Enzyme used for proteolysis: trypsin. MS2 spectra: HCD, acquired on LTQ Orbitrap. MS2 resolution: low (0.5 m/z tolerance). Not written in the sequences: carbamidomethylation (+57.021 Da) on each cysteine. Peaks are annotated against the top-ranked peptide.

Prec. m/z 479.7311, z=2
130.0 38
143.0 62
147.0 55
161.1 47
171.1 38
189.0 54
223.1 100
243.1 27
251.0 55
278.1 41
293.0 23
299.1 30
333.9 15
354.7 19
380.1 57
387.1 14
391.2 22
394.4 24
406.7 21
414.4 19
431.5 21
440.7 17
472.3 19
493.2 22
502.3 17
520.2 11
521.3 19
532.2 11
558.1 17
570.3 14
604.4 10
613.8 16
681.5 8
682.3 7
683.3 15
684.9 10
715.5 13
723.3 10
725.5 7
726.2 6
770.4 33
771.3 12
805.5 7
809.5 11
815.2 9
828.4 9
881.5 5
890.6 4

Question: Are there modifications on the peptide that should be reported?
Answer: The answer is no.

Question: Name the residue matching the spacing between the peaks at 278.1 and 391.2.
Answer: Between the peaks lies a gap of 113.1, matching leucine or isoleucine (L/I), for which the residue mass is 113.1.

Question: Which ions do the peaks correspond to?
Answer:
ion	m/z
y1 +K	147.0
y2 +M	278.1
y3 +L	391.2
y4 +E	520.2
y5 +Y	683.3
y6 +S	770.4
b2 +ST	189.0
y1-NH3	130.0
y4-H2O	502.3
b2-H2O	171.1
a2	161.1
y6 iso1	771.3

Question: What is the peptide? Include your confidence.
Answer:
* STSYELMK, 0.99

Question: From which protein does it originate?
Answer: Aminopeptidase (anpepla, A0A8M1QVB8), residues 603 to 610.

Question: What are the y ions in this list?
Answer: y1, y2, y3, y4, y5 and y6.

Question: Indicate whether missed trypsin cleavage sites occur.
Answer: Missed cleavages: none.

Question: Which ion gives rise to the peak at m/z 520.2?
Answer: Peak m/z 520.2 -> y4: the last 4 residues (ELMK), charge 1+.